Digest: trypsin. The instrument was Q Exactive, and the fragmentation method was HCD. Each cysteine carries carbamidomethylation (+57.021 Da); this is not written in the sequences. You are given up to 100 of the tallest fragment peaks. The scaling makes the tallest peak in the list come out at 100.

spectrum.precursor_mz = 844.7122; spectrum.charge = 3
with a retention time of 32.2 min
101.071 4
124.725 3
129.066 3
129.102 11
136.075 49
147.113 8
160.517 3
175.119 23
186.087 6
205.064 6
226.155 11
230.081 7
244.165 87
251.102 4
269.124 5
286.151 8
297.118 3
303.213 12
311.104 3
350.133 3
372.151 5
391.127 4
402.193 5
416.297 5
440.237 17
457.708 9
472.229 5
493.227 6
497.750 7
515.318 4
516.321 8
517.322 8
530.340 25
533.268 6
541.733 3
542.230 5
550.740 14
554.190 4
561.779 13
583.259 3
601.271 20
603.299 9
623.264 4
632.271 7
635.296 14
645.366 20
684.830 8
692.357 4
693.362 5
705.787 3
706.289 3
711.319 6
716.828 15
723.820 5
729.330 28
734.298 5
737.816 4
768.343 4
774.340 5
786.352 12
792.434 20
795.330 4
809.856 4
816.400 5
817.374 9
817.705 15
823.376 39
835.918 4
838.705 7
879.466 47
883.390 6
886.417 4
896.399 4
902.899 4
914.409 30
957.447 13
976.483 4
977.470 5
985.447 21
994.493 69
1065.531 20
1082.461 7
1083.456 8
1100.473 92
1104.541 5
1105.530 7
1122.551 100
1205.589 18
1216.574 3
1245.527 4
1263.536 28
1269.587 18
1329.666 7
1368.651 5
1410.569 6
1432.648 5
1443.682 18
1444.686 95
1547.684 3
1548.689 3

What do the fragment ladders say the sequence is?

At charge 3+, a precursor m/z of 844.7122 gives a neutral mass of 2531.115 Da.

y series, reading in from the C-terminus, initial value water plus a proton (19.018):
y1 175.119: +156.101 = R
y2 303.213: +128.094 = K
y3 416.297: +113.084 = L/I
y4 530.340: +114.043 = N
y5 645.366: +115.026 = D
y6 792.434: +147.068 = F
y7 879.466: +87.032 = S
y8 994.493: +115.027 = D
y9 1065.531: +71.038 = A
y10 1122.551: +57.020 = G
y11 1269.587: +147.036 = M(+15.99)
y12 1432.648: +163.061 = Y
y13 1547.684: +115.036 = D
Interval from the last y ion to the full peptide (MH+): 984.44 = a gap, not read here

Start at 1.007 (a proton) and follow the b series from the N-terminus:
b2 286.151: +285.144 = perhaps E + R, or V + W (order unknown)
b3 472.229: +186.078 = W
b4 601.271: +129.042 = E
b5 729.330: +128.059 = Q
b6 786.352: +57.022 = G
b7 914.409: +128.057 = Q
b8 985.447: +71.038 = A
b9 1100.473: +115.026 = D
b10 1263.536: +163.063 = Y
b11 1410.569: +147.033 = M(+15.99)

That gives <gap 285.144>WEQGQADYM(+15.99)GADSFDNLKR; these steps do not settle the rest. L = Leu or Ile.

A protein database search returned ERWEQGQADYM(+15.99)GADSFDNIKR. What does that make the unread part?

285.144 = ER (calculated 285.144)
Calculated mass 2531.114 Da; observed 2531.115 Da.

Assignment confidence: 0.99
Peak labels: 101.071: Imm-Q; 129.066: internal GA; 136.075: Imm-Y; 175.119: y(1); 186.087: internal QG; 205.064: internal M(+15.99)G; 269.124: b(2)-17; 286.151: b(2); 303.213: y(2); 311.104: internal YM(+15.99); 350.133: internal ADY; 372.151: internal GQAD; 391.127: internal M(+15.99)GAD; 416.297: y(3); 440.237: y(7)(2+); 457.708: b(7)(2+); 472.229: b(3); 493.227: b(8)(2+); 497.750: y(8)(2+); 530.340: y(4); 533.268: y(9)(2+); 541.733: b(9)-18(2+); 542.230: b(9)-17(2+); 550.740: b(9)(2+); 561.779: y(10)(2+); 583.259: b(4)-18; 601.271: b(4); 603.299: y(11)-64(2+); 623.264: b(10)-18(2+); 632.271: b(10)(2+); 635.296: y(11)(2+); 645.366: y(5); 684.830: y(12)-64(2+); 705.787: b(11)(2+); 706.289: b(11)(2+) M+1; 711.319: b(5)-18; 716.828: y(12)(2+); 729.330: b(5); 734.298: b(12)(2+); 768.343: b(6)-18; 774.340: y(13)(2+); 786.352: b(6); 792.434: y(6); 809.856: y(14)(2+); 823.376: precursor-64(3+); 838.705: precursor-18(3+); 879.466: y(7); 886.417: a(7); 896.399: b(7)-18; 914.409: b(7); 957.447: a(8); 976.483: y(8)-18; 977.470: y(8)-17; 985.447: b(8); 994.493: y(8); 1065.531: y(9); 1082.461: b(9)-18; 1083.456: b(9)-17; 1100.473: b(9); 1104.541: y(10)-18; 1105.530: y(10)-17; 1122.551: y(10); 1205.589: y(11)-64; 1245.527: b(10)-18; 1263.536: b(10); 1269.587: y(11); 1368.651: y(12)-64; 1410.569: b(11); 1432.648: y(12); 1547.684: y(13); 1548.689: y(13) M+1